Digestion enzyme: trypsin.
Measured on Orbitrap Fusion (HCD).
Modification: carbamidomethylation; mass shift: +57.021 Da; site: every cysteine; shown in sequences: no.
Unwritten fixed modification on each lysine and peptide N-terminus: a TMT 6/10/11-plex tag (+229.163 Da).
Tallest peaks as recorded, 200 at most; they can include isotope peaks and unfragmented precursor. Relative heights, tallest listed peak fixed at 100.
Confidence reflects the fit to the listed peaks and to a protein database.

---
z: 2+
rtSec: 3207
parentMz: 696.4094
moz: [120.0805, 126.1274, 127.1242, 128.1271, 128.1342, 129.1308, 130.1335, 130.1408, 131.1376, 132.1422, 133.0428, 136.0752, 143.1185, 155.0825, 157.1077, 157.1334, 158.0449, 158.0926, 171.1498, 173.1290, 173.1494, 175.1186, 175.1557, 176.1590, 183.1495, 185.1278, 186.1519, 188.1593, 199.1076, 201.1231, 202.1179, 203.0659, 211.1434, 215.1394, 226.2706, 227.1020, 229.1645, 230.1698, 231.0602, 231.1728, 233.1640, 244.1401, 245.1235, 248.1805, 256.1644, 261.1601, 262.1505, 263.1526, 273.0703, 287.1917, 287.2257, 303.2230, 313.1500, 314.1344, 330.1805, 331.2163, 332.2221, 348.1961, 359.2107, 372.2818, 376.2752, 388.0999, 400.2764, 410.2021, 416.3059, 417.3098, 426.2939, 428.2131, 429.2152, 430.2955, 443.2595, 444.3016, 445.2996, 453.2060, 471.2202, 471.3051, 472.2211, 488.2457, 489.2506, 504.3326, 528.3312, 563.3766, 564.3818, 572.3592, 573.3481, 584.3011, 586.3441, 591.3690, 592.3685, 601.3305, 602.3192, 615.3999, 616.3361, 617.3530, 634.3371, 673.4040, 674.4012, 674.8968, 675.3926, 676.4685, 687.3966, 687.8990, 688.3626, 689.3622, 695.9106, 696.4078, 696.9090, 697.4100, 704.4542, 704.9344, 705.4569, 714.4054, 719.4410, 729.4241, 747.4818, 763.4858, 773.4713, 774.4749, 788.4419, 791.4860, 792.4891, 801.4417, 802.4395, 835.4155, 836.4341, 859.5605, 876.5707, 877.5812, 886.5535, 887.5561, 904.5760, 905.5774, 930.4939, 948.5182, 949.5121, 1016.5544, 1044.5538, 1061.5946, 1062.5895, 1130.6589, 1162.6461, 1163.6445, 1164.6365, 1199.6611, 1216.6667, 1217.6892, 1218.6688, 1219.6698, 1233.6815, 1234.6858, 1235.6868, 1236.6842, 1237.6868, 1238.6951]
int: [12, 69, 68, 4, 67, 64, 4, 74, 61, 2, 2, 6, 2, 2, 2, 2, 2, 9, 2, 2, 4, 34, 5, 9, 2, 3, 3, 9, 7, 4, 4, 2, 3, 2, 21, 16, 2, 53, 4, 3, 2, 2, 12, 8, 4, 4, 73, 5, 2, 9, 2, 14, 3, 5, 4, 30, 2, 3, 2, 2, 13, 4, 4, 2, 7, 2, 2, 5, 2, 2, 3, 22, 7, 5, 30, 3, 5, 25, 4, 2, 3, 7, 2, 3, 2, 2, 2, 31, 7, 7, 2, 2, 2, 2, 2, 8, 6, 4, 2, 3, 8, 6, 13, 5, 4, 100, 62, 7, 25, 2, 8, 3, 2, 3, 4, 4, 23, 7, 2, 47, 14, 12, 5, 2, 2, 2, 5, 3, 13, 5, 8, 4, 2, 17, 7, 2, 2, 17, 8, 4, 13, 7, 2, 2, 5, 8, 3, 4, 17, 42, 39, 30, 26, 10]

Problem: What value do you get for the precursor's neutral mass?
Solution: 1390.804 Da, found by subtracting 1.00728 from the m/z and multiplying the difference by 2.

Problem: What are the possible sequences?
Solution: TLFLSIPESR
Chance of being right: 99%
Other candidates: none found

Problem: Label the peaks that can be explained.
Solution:
y1: 175.1186
y2: 262.1505
y4: 488.2457
y5: 601.3305
y6: 688.3626
y7: 801.4417
y8: 948.5182
y9: 1061.5946
b1: 331.2163
b2: 444.3016
b3: 591.3690
b4: 704.4542
b5: 791.4860
b6: 904.5760
b8: 1130.6589
b9: 1217.6892
y1-H2O: 157.1077
y1-NH3: 158.0926
y2-H2O: 244.1401
y2-NH3: 245.1235
y4-NH3: 471.2202
y5-NH3: 584.3011
y8-H2O: 930.4939
b2-H2O: 426.2939
b5-H2O: 773.4713
b6-H2O: 886.5535
a1: 303.2230
a2: 416.3059
a3: 563.3766
a5: 763.4858
a6: 876.5707
prec-H2O++: 687.3966
prec++: 696.4078
internal-LS-CO: 173.1290
internal-IP-CO: 183.1495
internal-PE-CO: 199.1076
internal-LS: 201.1231
internal-IP: 211.1434
internal-PE: 227.1020
internal-LF-CO: 233.1640
internal-LF: 261.1601
internal-PES: 314.1344
imm. F: 120.0805
intact tag: 230.1698
reporter ion: 126.1274
reporter ion: 127.1242
reporter ion: 128.1271
reporter ion: 128.1342
reporter ion: 129.1308
reporter ion: 130.1335
reporter ion: 130.1408
reporter ion: 131.1376
reporter ion iso1: 132.1422
intact tag iso1: 231.1728
y2 iso1: 263.1526
b1 iso1: 332.2221
a2 iso1: 417.3098
y4-NH3 iso1: 472.2211
y4 iso1: 489.2506
a3 iso1: 564.3818
b3 iso1: 592.3685
prec-H2O++ iso1: 687.8990
y6 iso1: 689.3622
prec++ iso1: 696.9090
prec++ iso2: 697.4100
b4 iso1: 705.4569
b5-H2O iso1: 774.4749
b5 iso1: 792.4891
y7 iso1: 802.4395
a6 iso1: 877.5812
b6-H2O iso1: 887.5561
b6 iso1: 905.5774
y9 iso1: 1062.5895

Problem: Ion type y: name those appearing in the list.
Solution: y1, y2, y4, y5, y6, y7, y8 and y9.

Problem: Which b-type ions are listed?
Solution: b1, b2, b3, b4, b5, b6, b8 and b9.

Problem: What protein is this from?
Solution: Disks large-associated protein 5 (DLGAP5, Q15398), residues 679 to 688.